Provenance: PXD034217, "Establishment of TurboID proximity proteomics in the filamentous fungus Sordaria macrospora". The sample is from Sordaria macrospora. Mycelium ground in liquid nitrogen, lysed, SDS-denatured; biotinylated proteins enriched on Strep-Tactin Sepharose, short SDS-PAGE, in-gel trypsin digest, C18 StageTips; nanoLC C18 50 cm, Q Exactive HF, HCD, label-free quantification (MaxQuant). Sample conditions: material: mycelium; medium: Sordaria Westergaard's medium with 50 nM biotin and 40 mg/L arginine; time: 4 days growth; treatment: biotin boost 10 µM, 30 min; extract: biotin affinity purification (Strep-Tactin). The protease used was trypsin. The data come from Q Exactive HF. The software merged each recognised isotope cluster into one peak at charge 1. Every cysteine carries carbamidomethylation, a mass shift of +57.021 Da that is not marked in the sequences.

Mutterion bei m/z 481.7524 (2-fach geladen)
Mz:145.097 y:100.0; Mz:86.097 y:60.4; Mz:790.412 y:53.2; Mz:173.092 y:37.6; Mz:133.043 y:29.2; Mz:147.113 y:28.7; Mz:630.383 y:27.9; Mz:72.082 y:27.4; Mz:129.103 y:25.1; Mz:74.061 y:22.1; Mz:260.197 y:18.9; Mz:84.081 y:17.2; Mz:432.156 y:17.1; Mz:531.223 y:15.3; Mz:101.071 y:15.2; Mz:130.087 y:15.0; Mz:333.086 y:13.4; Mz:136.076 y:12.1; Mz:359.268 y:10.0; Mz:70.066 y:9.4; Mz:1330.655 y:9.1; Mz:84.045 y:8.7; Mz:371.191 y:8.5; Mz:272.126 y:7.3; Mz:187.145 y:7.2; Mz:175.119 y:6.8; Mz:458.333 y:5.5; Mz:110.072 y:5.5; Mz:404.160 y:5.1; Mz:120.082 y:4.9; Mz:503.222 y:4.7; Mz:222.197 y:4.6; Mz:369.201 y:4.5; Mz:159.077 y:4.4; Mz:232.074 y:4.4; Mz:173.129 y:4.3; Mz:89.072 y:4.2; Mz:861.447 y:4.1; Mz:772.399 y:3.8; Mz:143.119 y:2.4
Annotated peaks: 147.11 y1, 260.20 y2, 359.27 y3, 458.33 y4, 630.38 y6, 790.41 y7, 861.45 y8, 173.09 b2, 129.10 y1-H2O, 130.09 y1-NH3, 772.40 y7-H2O, 74.06 a1, 145.10 a2, 232.07 int AC, 272.13 int GDV, 333.09 int CGD, 371.19 int GDVV, 432.16 int CGDV, 72.08 Imm-V, 84.08 Imm-K-NH3, 86.10 Imm-L/I, 133.04 Imm-C(cam)
Suggested sequence: TACGDVVIK (99%)
Chemical formula: C40H71N11O14S | Calculated mass: 961.4903 Da | Precursor mass error: -0.0 ppm | Explained intensity: 81% | Backbone bonds with an ion: 7 of 8 | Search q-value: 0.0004 | Taxon: Sordaria macrospora